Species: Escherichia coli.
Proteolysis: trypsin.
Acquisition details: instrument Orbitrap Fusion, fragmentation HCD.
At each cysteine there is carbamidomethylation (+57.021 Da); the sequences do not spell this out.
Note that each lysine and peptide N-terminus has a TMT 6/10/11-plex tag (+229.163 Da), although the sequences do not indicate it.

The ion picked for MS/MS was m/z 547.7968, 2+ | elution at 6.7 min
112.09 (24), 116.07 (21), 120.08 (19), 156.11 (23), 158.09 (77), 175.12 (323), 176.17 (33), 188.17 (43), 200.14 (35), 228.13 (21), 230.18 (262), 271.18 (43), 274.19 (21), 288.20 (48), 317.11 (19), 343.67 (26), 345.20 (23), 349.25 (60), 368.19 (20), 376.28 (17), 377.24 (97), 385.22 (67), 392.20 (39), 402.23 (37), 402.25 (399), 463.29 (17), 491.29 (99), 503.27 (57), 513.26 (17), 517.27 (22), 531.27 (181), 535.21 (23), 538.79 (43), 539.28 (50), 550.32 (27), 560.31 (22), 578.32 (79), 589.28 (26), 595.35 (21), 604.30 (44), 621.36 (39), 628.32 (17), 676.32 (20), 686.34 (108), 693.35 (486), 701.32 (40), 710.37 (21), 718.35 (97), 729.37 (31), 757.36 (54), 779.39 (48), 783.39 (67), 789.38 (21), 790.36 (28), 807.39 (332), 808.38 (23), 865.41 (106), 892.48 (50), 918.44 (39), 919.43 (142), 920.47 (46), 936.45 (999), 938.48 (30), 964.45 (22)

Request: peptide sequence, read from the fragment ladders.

The precursor m/z of 547.7968 at charge 2+ translates to a neutral mass of 1093.579 Da.

Take water plus a proton (19.018) as the start and read the y series from the C-terminus:
y1 175.12: +156.10 = R
y2 288.20: +113.08 = L/I
y3 402.25: +114.05 = N
y4 517.27: +115.02 = D
y5 604.30: +87.03 = S
y6 718.35: +114.05 = N
The gap from the last y ion to the whole peptide (MH+) is 376.24, which corresponds to F with the terminal +229.16

b series (read from the N-terminus; start 1.007, a proton):
b1 377.24: +376.23 = F with the terminal +229.16
b2 491.29: +114.05 = N
b3 578.32: +87.03 = S
b4 693.35: +115.03 = D
b5 807.39: +114.04 = N
b6 920.47: +113.08 = L/I
MH+ less water exceeds the last b ion by 156.11, corresponding to R

FNSDNLR, calculated mass 1093.572 Da, is the peptide that was matched. Note that the steps do not separate L from I.

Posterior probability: 99%
Marked peaks: immonium R-NH3 = 112.09, immonium F = 120.08, y1-NH3 = 158.09, y1 = 175.12, NL-CO internal = 200.14, NL internal = 228.13, y2-NH3 = 271.18, y2 = 288.20, NSD internal = 317.11, a1 = 349.25, b1 = 377.24, y3-NH3 = 385.22, y3 = 402.25, a2 = 463.29, b2 = 491.29, y4 = 517.27, parent-H2O²⁺ = 538.79, parent-NH3²⁺ = 539.28, a3 = 550.32, b3-H2O = 560.31, b3 = 578.32, y5 = 604.30, b4-NH3 = 676.32, b4 = 693.35, y6-NH3 = 701.32, y6 = 718.35, a5 = 779.39, b5-H2O = 789.38, b5-NH3 = 790.36, b5 = 807.39, a6 = 892.48, b6 = 920.47